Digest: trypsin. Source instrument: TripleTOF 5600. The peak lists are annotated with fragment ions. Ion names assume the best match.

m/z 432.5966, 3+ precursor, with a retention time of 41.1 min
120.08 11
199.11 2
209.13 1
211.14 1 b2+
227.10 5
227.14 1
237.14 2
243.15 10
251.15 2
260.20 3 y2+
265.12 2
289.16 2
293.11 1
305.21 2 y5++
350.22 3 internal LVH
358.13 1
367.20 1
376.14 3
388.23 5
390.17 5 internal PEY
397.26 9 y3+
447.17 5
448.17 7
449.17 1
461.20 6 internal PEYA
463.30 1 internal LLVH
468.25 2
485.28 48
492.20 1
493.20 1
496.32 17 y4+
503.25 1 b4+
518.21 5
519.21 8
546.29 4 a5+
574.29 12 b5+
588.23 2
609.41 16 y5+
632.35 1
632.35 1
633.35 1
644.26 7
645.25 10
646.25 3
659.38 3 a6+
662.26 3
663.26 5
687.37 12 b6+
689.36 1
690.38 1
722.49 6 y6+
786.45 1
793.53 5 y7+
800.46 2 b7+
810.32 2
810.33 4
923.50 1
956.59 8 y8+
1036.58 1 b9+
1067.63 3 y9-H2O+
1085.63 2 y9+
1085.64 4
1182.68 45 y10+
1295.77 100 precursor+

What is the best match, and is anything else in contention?
LPEYALLVHLK, probability 99%

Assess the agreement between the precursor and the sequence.
theoretical_mz=432.5956; error=+2.4 ppm.